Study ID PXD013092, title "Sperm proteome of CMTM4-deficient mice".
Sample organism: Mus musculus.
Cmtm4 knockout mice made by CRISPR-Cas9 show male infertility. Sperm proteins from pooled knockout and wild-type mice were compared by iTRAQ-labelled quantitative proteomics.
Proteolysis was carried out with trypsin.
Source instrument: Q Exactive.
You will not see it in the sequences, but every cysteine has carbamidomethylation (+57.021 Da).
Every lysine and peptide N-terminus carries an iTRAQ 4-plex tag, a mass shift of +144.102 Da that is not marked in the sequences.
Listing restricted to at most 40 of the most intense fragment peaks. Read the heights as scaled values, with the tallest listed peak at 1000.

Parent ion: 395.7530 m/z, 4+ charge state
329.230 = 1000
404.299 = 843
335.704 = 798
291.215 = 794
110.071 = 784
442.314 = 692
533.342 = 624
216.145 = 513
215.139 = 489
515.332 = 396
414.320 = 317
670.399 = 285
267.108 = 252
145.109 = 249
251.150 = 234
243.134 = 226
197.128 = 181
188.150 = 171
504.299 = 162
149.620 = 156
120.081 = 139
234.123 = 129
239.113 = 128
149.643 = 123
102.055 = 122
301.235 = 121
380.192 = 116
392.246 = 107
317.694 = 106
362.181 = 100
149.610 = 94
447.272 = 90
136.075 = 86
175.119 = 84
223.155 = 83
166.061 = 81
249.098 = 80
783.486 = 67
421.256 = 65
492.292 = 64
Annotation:
291.22	y1
404.30	y2
533.34	y3
670.40	y4
335.70	y4(2+)
783.49	y5
392.25	y5(2+)
216.15	b1
329.23	b2
442.31	b3
515.33	y3-18
504.30	y7-18(2+)
188.15	a1
301.24	a2
414.32	a3
215.14	internal-LE-28
223.16	internal-LH-28
239.11	internal-HE-28
243.13	internal-LE
249.10	internal-HE-18
251.15	internal-LH
267.11	internal-HE
362.18	internal-LHE-18
380.19	internal-LHE
102.06	E immonium
110.07	H immonium
145.11	tag ion
First choice: ALLLEILHEIK
Match confidence: 0.90
Other candidates: none found
Mass error: -7.8 ppm
Share of listed intensity explained: 87%
Protein: ERO1-like protein alpha (Ero1a, Q8R180)
Residues: 338-348
Species: Mus musculus